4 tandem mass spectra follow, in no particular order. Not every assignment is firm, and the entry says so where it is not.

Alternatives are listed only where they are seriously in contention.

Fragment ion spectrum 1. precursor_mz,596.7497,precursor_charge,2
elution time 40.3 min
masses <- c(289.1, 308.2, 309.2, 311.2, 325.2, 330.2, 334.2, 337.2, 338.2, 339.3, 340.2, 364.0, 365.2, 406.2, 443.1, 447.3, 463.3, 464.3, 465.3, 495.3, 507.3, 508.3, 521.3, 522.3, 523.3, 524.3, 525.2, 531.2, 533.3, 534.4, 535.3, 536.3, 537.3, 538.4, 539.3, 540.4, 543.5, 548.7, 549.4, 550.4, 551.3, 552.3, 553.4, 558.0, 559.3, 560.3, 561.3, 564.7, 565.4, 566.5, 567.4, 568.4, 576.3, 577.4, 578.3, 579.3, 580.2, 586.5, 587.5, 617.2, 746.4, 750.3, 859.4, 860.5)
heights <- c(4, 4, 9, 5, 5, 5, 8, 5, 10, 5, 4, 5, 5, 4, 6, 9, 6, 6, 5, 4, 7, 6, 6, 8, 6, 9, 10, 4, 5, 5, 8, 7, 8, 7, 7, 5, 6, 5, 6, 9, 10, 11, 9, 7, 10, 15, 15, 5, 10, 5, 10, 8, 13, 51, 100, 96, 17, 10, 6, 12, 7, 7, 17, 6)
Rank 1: NQEAC(+71.04)ELSNN 0.40; else none of these 0.60
Fragment annotation: {"334.2": "y3", "443.1": "b4", "447.3": "y4", "559.3": "y5-NH3", "576.3": "y5", "617.2": "b5", "746.4": "b6", "750.3": "y6", "859.4": "b7", "860.5": "b7 isotope"}

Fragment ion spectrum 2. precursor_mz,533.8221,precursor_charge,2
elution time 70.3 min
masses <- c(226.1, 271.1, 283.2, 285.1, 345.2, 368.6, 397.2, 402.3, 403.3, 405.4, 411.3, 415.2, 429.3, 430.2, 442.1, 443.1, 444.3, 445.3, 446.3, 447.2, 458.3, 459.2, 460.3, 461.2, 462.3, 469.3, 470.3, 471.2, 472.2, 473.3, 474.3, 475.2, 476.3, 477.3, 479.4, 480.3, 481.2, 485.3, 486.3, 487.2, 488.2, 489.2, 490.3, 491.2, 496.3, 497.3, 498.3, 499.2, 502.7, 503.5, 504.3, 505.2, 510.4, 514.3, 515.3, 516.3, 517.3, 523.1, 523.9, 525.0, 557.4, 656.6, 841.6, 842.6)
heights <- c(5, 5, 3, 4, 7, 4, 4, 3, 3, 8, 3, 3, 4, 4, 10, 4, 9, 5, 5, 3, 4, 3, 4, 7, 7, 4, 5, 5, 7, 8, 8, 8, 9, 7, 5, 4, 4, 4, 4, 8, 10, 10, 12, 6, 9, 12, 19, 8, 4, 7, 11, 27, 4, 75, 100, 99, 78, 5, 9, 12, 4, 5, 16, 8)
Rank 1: PQGQVIVAVR 0.85; else none of these 0.15
Precursor error: +0.2 ppm
Intensity explained: 10%
Backbone bonds with an ion: 6 of 9
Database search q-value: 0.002
Peptide ends: one end was not made by the enzyme
Order not shown by the fragments: P1-Q2, A8-R10
Fragment annotation: {"226.1": "b2", "283.2": "b3", "345.2": "y3", "411.3": "b4", "444.3": "y4", "510.4": "b5", "525.0": "precursor-H2O++", "557.4": "y5", "656.6": "y6", "841.6": "y8", "842.6": "y8 isotope"}

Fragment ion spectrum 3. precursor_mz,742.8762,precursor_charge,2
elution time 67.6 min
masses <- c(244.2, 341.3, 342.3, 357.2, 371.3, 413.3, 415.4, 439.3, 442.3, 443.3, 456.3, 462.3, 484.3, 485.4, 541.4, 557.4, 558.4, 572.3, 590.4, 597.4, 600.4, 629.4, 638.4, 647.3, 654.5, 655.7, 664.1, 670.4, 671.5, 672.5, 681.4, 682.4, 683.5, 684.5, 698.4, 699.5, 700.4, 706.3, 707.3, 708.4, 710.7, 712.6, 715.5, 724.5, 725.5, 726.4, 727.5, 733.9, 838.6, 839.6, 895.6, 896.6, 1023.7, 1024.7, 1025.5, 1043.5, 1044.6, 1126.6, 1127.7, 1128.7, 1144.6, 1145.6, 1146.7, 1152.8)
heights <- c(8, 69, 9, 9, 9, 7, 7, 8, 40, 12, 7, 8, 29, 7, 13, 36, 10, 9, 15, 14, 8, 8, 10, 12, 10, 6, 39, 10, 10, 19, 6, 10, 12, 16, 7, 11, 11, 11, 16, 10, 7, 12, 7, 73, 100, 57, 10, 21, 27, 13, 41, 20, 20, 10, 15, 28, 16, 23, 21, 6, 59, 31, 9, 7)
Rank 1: GTC(+71.04)EQGPSIVTPPK 0.90
Precursor error: +2.5 ppm
Intensity explained: 48%
Backbone bonds with an ion: 11 of 13
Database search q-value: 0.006
Order not shown by the fragments: G1-T2, P13-K14
Fragment annotation: {"244.2": "y2", "341.3": "y3", "371.3": "y7++", "439.3": "y9-H2O++", "442.3": "y4", "443.3": "y4 isotope", "462.3": "b4", "541.4": "y5", "572.3": "b5-H2O", "590.4": "b5", "647.3": "b6", "654.5": "y6", "664.1": "y12++", "733.9": "precursor-H2O++", "838.6": "y8", "839.6": "y8 isotope", "895.6": "y9", "896.6": "y9 isotope", "1023.7": "y10", "1024.7": "y10 isotope", "1025.5": "b10-H2O", "1043.5": "b10", "1044.6": "b10 isotope", "1126.6": "b11-H2O", "1144.6": "b11", "1145.6": "b11 isotope", "1152.8": "y11"}

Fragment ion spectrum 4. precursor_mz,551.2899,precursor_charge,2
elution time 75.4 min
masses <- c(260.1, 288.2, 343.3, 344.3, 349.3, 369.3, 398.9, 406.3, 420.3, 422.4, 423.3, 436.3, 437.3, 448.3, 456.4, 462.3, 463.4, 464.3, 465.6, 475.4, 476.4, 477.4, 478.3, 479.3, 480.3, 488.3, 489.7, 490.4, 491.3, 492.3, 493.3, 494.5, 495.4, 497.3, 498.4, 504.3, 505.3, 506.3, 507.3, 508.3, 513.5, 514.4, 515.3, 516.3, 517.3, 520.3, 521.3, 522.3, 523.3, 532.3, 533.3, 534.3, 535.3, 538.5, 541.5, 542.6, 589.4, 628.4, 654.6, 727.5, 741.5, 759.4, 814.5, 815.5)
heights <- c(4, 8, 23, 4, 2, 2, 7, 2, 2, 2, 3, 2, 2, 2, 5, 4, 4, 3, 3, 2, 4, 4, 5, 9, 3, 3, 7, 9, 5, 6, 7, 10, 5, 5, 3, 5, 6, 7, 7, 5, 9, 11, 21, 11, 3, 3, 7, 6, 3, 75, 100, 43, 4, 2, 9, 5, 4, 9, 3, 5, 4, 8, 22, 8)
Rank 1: IC(+71.04)SVDGIPAR 0.90
Precursor error: +0.4 ppm
Intensity explained: 18%
Backbone bonds with an ion: 5 of 9
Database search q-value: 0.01
Order not shown by the fragments: I1-C2, G6-I7, P8-R10
Fragment annotation: {"260.1": "a2", "288.2": "b2", "343.3": "y3", "513.5": "y5", "589.4": "b5", "628.4": "y6", "727.5": "y7", "741.5": "b7-H2O", "759.4": "b7", "814.5": "y8", "815.5": "y8 isotope"}

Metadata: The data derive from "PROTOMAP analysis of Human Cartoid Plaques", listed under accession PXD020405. The sample was prepared from Homo sapiens. The proteins had been digested by trypsin. Fragmentation was carried out by CID. Fragment masses are of low resolution, good to about 0.5 m/z.